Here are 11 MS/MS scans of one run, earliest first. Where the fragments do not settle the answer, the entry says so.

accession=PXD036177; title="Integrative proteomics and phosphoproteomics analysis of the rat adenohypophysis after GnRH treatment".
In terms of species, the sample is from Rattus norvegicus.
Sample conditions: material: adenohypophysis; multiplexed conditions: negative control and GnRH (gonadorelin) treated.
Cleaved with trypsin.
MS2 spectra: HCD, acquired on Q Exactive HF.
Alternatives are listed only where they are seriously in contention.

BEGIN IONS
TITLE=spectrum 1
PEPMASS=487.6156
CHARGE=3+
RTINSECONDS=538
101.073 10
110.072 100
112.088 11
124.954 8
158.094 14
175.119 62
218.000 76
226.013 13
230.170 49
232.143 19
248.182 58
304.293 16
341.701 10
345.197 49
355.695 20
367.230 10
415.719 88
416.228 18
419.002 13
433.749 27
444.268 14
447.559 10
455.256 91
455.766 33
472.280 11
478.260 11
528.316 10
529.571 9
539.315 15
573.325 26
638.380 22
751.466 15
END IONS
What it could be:
1) [+229.1629]-QNTHLVVHQR (prob. 0.99)
Formula: C60[13C]4H106N21[15N]O17 | Bonds covered: 6 of 9 | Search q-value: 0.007 | Protein: Zinc finger protein 329 (Zfp329, A0ABK0M401) | Protein's organism: Rattus norvegicus | Neutral mass: 1459.825 Da
Ions assigned: y1 175.119, y4 539.315, y5 638.380, y6 751.466, b2 472.280, b3 573.325, b4 2+ 355.695, y1-NH3 158.094, b2-NH3 455.256, imm(Q) 101.073, imm(H) 110.072, imm(R-NH3) 112.088

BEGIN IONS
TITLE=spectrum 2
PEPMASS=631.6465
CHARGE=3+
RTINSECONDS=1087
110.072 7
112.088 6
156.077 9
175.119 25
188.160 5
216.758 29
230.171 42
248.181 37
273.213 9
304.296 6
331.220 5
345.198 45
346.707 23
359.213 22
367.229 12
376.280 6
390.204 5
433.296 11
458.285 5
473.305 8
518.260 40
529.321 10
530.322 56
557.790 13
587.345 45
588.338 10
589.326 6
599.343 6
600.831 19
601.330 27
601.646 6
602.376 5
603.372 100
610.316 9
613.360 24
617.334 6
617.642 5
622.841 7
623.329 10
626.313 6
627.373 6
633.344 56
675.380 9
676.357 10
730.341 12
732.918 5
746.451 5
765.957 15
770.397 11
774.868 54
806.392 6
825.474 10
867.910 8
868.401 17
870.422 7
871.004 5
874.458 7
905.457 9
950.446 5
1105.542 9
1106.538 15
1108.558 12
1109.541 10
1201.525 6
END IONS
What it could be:
1) [+229.1629]-DPC[+57.0215]AGPVC[+57.0215]DC[+57.0215]K[+229.1629]R (prob. 0.90)
Formula: C71[13C]8H131N21[15N]2O24S3 | Bonds covered: 4 of 11 | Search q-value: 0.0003 | Protein: Voltage-dependent calcium channel subunit alpha-2/delta-1 (Cacna2d1, P54290) | Protein's organism: Rattus norvegicus | Neutral mass: 1891.918 Da
Ions assigned: y1 175.119, y3 2+ 346.707, y11 2+ 774.868, b1 345.198, b5 730.341, b9 1201.525, y3-NH3 675.380, y5-NH3 950.446, imm(R-NH3) 112.088, cleaved tag 230.171
Likely also present: [+229.1629]-EVMSPTGSAR (2+), giving b2 458.285, b3 589.326, b4 676.357, b6 874.458, y9 905.457

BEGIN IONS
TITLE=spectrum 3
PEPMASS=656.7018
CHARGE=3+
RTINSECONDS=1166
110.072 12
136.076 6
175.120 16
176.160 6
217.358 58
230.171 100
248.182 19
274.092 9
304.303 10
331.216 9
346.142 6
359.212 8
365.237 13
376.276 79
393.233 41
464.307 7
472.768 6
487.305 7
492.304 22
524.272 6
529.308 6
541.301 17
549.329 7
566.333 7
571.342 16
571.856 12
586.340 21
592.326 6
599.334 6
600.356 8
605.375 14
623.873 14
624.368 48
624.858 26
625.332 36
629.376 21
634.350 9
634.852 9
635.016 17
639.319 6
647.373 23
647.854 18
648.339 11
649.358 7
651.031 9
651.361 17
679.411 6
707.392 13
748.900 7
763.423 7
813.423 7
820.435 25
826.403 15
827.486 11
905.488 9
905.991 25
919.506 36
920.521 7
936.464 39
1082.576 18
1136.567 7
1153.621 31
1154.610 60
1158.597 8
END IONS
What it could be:
1) [+229.1629]-LEQANK[+229.1629]PSHLC[+57.0215]GR (prob. 0.90)
Formula: C78[13C]8H144N24[15N]2O24S | Bonds covered: 7 of 12 | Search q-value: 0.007 | Neutral mass: 1967.084 Da
Ions assigned: y1 175.120, y7 826.403, y8 2+ 592.326, y9 2+ 649.358, y11 2+ 748.900, y12 2+ 813.423, b3 600.356, b6 2+ 571.856, p-NH3 3+ 651.031, imm(H) 110.072, cleaved tag 230.171, p-NH3 3+ iso1 651.361

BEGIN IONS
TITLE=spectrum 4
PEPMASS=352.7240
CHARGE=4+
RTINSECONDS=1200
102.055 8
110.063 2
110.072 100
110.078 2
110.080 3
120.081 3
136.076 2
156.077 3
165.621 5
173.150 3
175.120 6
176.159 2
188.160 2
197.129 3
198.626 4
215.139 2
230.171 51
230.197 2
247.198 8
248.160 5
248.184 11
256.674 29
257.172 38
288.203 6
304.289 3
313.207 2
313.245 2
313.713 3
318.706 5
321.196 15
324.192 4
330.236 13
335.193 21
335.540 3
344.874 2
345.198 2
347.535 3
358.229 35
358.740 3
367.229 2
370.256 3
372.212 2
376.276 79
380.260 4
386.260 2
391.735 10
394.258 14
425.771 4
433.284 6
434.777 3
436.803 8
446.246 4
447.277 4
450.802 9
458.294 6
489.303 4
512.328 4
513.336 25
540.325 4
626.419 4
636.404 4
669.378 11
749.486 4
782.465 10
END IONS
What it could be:
1) [+229.1629]-ADGVPILHK[+229.1629] (prob. 0.40)
2) [+229.1629]-ADGVPIHLK[+229.1629] (prob. 0.35)
Neutral mass: 1406.867 Da
Ions assigned, taking the likeliest candidate: y1 376.276, y2 513.336, y2 2+ 257.172, y3 626.419, y3 2+ 313.713, y4 2+ 370.256, b5 669.378, b6 782.465, internal VP 197.129, imm(H) 110.072, cleaved tag 230.171

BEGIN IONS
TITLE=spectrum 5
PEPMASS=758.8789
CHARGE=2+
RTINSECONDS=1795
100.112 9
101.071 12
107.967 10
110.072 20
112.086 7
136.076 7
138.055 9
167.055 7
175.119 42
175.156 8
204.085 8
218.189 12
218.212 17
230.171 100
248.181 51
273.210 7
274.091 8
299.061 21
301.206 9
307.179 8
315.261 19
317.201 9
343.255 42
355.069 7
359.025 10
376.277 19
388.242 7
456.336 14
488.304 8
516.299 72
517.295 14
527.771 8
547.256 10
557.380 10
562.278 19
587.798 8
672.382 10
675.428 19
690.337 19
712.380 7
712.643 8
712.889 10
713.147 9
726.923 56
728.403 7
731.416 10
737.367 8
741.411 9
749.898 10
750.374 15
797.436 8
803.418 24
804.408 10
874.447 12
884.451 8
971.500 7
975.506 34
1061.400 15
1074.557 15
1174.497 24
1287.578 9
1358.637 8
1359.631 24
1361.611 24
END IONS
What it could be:
1) [+229.1629]-ILTYSC[+57.0215]C[+57.0215]SQR (prob. 0.90)
Formula: C60[13C]4H106N17[15N]O20S2 | Bonds covered: 4 of 9 | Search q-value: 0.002 | Protein: Solute carrier family 15 member 4 (Slc15a4, O09014) | Protein's organism: Rattus norvegicus | Neutral mass: 1515.743 Da
Ions assigned: y1 175.119, y8 1061.400, y9 1174.497, b1 343.255, b2 456.336, b3 557.380, a1 315.261, p-NH3 2+ 750.374, imm(Q) 101.071, imm(R-NH3) 112.086, imm(Y) 136.076, cleaved tag 230.171
Likely also present: [+229.1629]-ASQPPSSSTQVTAIQC[+57.0215]NIR (3+), giving b3 516.299, y4 562.278, y5 690.337, b6 797.436, y6 803.418, b8 971.500, y8 975.506

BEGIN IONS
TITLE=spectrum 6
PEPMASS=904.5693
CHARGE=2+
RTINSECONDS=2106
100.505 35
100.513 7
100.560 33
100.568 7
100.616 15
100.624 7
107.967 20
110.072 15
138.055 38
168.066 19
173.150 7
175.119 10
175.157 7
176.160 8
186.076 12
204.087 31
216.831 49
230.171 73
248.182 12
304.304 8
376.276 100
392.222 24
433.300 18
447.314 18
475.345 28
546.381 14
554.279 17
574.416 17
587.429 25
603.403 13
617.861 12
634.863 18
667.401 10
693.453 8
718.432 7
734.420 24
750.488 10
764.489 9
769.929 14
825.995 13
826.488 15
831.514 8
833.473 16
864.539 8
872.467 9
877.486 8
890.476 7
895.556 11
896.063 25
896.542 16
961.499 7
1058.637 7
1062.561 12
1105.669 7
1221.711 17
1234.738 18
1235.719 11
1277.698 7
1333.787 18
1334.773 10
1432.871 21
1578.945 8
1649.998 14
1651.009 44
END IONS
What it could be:
1) [+229.1629]-K[+229.1629]YNLQEVVK[+229.1629] (prob. 0.99)
Formula: C75[13C]12H145N16[15N]3O21 | Bonds covered: 8 of 8 | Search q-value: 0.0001 | Neutral mass: 1807.124 Da
Ions assigned: y1 376.276, y2 475.345, y3 574.416, y5 831.514, y7 1058.637, y8 1221.711, b1 587.429, b2 750.488, b3 864.539, b5 1105.669, b6 1234.738, b6 2+ 617.861, b7 1333.787, b7 2+ 667.401, b8 1432.871, p-H2O 2+ 895.556, p-NH3 2+ 896.063, cleaved tag 230.171

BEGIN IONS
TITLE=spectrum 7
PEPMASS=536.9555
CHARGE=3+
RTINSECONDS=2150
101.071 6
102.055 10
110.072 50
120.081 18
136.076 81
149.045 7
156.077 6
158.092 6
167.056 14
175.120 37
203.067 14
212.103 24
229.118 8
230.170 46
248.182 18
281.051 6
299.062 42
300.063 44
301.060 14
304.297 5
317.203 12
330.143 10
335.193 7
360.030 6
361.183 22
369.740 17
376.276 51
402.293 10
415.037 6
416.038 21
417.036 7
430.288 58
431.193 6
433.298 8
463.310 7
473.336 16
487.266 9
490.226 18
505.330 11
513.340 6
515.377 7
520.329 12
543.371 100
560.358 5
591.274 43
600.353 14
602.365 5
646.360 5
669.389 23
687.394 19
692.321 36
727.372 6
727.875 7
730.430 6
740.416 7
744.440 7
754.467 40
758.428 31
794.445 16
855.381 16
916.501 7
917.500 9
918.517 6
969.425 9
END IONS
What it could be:
1) [+229.1629]-SLLPNYTTEGER (prob. 0.99)
Formula: C67[13C]4H114N17[15N]O24 | Bonds covered: 10 of 11 | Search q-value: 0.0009 | Protein: Ribosome quality control complex subunit TCF25 (Tcf25, A0A8I6ASZ5) | Protein's organism: Rattus norvegicus | Neutral mass: 1607.845 Da
Ions assigned: y1 175.120, y3 361.183, y4 490.226, y5 591.274, y6 692.321, y7 855.381, y8 969.425, b1 317.203, b2 430.288, b3 543.371, b5 754.467, y1-NH3 158.092, a2 402.293, a3 515.377, internal PN 212.103, imm(E) 102.055, imm(Y) 136.076, cleaved tag 230.170

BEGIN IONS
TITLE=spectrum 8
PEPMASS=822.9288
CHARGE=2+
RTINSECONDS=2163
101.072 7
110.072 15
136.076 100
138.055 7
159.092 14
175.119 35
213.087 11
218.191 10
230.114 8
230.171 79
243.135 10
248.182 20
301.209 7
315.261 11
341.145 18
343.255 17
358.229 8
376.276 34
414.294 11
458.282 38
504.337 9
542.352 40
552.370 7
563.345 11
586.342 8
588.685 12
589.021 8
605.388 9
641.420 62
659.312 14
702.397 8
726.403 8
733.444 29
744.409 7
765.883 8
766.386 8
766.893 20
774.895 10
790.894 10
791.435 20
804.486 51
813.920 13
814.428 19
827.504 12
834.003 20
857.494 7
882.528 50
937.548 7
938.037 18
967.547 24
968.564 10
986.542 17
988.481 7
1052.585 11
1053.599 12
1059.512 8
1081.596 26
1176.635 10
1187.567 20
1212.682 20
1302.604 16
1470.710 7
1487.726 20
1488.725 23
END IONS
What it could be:
1) [+229.1629]-IDQASLEYSYAR (prob. 0.99)
Formula: C70[13C]4H114N17[15N]O24 | Bonds covered: 8 of 11 | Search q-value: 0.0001 | Protein: RAB6-interacting golgin (Gorab, B1H222) | Protein's organism: Rattus norvegicus | Neutral mass: 1643.843 Da
Ions assigned: y1 175.119, y5 659.312, y8 988.481, y9 1059.512, y10 1187.567, y11 1302.604, b1 343.255, b2 458.282, b3 586.342, b5 744.409, b6 857.494, b7 986.542, b5-H2O 726.403, a1 315.261, p-H2O 2+ 813.920, imm(Q) 101.072, imm(Y) 136.076, cleaved tag 230.171, p-H2O 2+ iso1 814.428

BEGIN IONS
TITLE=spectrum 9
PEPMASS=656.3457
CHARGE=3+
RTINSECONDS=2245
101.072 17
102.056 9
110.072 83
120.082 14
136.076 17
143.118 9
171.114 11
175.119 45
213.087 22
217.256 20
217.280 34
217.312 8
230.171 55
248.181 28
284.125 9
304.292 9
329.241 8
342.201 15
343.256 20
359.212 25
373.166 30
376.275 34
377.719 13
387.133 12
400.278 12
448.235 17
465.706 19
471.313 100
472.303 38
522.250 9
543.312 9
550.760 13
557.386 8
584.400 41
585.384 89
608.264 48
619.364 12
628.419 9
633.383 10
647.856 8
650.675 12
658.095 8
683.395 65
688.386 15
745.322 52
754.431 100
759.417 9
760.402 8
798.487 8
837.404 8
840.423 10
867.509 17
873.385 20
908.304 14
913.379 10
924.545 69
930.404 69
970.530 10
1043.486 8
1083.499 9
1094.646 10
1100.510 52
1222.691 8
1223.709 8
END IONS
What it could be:
1) [+229.1629]-LQPDALGLGQHC[+57.0215]C[+57.0215]LR (prob. 0.99)
Formula: C80[13C]4H140N25[15N]O24S2 | Bonds covered: 13 of 14 | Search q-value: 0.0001 | Neutral mass: 1966.015 Da
Ions assigned: y1 175.119, y3 448.235, y4 608.264, y5 745.322, y5 2+ 373.166, y6 873.385, y7 930.404, y7 2+ 465.706, y8 1043.486, y8 2+ 522.250, y9 1100.510, y9 2+ 550.760, b1 343.256, b2 471.313, b4 683.395, b5 754.431, b6 867.509, b7 924.545, b9 1094.646, b10 1222.691, b12 2+ 760.402, b13 2+ 840.423, y7-NH3 913.379, y9-NH3 1083.499, p-NH3 3+ 650.675, internal LG-CO 143.118, internal LG 171.114, internal PD 213.087, internal PDA 284.125, imm(Q) 101.072, imm(H) 110.072, cleaved tag 230.171

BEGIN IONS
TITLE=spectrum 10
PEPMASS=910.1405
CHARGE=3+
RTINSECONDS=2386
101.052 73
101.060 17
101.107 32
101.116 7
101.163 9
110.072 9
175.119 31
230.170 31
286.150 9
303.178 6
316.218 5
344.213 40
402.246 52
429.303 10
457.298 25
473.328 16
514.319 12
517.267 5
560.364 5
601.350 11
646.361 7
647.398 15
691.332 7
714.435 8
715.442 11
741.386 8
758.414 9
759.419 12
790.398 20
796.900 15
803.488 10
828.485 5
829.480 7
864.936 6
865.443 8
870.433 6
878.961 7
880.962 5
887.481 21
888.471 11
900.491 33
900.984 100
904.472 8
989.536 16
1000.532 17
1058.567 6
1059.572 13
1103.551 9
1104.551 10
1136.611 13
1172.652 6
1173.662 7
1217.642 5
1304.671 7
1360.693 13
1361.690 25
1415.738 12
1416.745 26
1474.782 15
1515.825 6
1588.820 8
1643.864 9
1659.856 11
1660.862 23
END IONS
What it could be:
1) [+229.1629]-MSENVPLPETHQFGEGVSSPK[+229.1629] (prob. 0.90)
Formula: C114[13C]8H192N28[15N]2O38S | Bonds covered: 9 of 20 | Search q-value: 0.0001 | Protein: Neurosecretory protein VGF (Vgf, P20156) | Protein's organism: Rattus norvegicus | Neutral mass: 2727.400 Da
Ions assigned: y2 473.328, y3 560.364, y4 647.398, y6 803.488, y6 2+ 402.246, y8 989.536, y9 1136.611, y14 2+ 864.936, b4 691.332, b5 790.398, b7 1000.532, b12 2+ 796.900, b13 2+ 870.433, p-NH3 3+ 904.472, imm(H) 110.072, cleaved tag 230.170, y14 2+ iso1 865.443

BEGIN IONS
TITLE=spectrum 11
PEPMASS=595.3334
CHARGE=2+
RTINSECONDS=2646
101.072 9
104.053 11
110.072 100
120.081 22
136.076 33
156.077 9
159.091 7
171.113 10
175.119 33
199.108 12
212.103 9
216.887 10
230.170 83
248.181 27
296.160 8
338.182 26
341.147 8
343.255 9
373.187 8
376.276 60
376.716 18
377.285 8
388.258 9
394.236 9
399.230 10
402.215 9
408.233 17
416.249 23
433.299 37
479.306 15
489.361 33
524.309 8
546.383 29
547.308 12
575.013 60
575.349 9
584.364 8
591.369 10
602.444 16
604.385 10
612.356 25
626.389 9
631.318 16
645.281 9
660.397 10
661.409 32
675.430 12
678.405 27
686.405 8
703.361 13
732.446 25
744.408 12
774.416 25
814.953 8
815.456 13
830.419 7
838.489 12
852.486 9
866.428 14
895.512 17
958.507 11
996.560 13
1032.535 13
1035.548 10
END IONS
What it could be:
1) [+229.1629]-WPLPEYR (prob. 0.90)
Formula: C55[13C]4H85N12[15N]O13 | Bonds covered: 4 of 6 | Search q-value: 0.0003 | Protein: F-box/WD repeat-containing protein 2 (Fbxw2, B2RZ17) | Protein's organism: Rattus norvegicus | Neutral mass: 1188.652 Da
Ions assigned: y1 175.119, y2 338.182, y6 774.416, b1 416.249, b3 626.389, b5 852.486, a1 388.258, imm(Y) 136.076, imm(W) 159.091, cleaved tag 230.170